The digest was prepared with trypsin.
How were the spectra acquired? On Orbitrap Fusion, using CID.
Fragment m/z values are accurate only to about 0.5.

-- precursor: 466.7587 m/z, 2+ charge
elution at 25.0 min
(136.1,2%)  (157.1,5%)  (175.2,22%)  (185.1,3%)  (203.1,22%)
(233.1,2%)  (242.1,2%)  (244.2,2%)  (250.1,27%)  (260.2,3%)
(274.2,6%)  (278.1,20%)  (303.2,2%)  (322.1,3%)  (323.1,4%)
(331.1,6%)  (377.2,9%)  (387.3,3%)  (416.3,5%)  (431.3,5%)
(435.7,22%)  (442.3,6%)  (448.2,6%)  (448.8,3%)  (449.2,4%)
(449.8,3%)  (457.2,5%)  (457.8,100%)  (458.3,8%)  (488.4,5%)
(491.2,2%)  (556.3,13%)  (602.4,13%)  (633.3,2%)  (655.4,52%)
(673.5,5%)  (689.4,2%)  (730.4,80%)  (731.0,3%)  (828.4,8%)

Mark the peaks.
157.1 y(1)-H2O
175.2 y(1) or a(2)
185.1 b(2)-H2O
203.1 b(2)
242.1 b(3)-H2O
260.2 b(3)
274.2 y(2)
303.2 a(4)
331.1 b(4)
387.3 y(3)
416.3 y(8)++
457.8 precursor-H2O++
488.4 y(4)
602.4 y(5)
655.4 y(6)-H2O
673.5 y(6)
730.4 y(7)

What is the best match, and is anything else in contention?
TTGANTLVR (confidence 0.99)

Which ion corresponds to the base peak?
Identity of m/z 457.8: precursor-H2O++ - the whole peptide after loss of water.